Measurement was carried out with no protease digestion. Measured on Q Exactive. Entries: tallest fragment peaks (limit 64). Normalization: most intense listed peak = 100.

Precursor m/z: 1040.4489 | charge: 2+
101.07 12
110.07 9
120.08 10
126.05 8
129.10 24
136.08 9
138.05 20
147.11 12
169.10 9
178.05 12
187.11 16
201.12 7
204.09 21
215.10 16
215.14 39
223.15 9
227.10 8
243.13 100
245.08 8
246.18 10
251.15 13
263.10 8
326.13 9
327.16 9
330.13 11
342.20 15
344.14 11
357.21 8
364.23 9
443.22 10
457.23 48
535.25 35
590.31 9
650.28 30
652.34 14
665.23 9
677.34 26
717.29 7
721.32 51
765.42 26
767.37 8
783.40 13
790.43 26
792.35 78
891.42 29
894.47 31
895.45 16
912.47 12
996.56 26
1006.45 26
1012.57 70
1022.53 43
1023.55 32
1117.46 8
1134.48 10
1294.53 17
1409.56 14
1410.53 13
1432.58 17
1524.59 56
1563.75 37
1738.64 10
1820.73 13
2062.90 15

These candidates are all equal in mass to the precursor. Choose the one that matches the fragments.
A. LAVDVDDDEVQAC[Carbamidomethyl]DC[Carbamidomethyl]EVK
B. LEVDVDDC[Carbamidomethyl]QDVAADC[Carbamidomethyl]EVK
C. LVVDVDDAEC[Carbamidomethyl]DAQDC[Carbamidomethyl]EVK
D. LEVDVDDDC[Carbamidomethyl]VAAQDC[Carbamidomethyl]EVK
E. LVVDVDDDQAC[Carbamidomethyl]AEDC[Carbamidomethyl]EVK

The answer is B, LEVDVDDC[Carbamidomethyl]QDVAADC[Carbamidomethyl]EVK.

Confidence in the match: very high
Marked peaks:
* 101.07 = imm. Q
* 129.10 = y1-H2O
* 147.11 = y1
* 187.11 = int(VD-CO)
* 215.10 = int(VD)
* 215.14 = a2
* 243.13 = b2
* 246.18 = y2
* 326.13 = int(EVD-H2O)
* 330.13 = int(DVD)
* 342.20 = b3
* 344.14 = int(EVD)
* 357.21 = y3-H2O
* 457.23 = b4
* 535.25 = y4
* 650.28 = y5
* 721.32 = y6
* 792.35 = y7
* 891.42 = y8
* 1006.45 = y9
* 1294.53 = y11
* 1409.56 = y12
* 1524.59 = y13
* 1820.73 = y16-NH3